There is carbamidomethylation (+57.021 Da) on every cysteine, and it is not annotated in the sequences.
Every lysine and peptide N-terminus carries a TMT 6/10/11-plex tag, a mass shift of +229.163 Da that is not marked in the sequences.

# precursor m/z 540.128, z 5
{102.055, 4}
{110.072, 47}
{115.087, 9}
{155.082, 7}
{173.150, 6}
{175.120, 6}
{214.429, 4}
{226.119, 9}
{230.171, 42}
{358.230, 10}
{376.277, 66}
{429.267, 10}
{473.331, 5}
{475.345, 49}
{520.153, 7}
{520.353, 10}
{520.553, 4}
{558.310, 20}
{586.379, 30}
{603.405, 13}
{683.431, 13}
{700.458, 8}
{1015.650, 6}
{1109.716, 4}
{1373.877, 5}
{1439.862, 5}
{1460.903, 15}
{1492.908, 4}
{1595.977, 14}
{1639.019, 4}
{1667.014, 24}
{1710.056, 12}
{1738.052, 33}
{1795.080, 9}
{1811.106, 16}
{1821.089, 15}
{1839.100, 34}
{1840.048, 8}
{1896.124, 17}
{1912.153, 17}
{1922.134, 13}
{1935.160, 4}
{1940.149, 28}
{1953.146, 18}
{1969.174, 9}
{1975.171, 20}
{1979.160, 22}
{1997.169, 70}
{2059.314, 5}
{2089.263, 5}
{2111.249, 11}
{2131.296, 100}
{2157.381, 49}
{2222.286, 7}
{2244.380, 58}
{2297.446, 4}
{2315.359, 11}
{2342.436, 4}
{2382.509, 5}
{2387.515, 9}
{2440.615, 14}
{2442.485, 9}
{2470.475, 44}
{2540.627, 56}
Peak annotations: y1 376.277 | y2 475.345 | y3 603.405 | y4 700.458 | b1 358.230 | b2 429.267 | b3 558.310 | b8 1595.977 | b9 1667.014 | b10 1738.052 | b11 1839.100 | b12 1940.149 | b13 1997.169 | b15 2222.286 | y3-NH3 586.379 | y4-NH3 683.431 | b11-H2O 1821.089 | b12-H2O 1922.134 | b13-H2O 1979.160 | a9 1639.019 | a10 1710.056 | a11 1811.106 | a12 1912.153 | a13 1969.174 | int. PPKKEA 1109.716 | Imm-E 102.055 | cleaved tag 230.171
Peptide: QAEPPKKEAATTGPQVK (99%)
Mods: only the fixed ones
Molecular formula: C109[13C]16H210N26[15N]4O34
Theoretical neutral mass: 2695.6044 Da
Share of listed intensity explained: 49%
Bond coverage: 12 of 16
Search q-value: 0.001
Species: Homo sapiens
Measured neutral mass: 2695.604 Da
Order not shown by the fragments: P4-E8

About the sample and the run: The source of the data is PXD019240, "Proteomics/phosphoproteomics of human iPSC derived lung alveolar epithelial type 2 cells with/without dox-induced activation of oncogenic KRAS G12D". Sample origin: Homo sapiens. Experimental condition: strain: iPSC line with NKX2-1 GFP and SFTPC tdTomato reporters; material: iPSC-derived alveolar epithelial type 2 cells; genotype: doxycycline-inducible KRAS G12D in AAVS1; extract: whole proteome; tmt mix: doxycycline vs vehicle. Proteolysis was carried out with trypsin. Source instrument: Q Exactive HF-X. These are deconvoluted peaks, so an ion of higher charge, the precursor included, can appear at its 1+ m/z.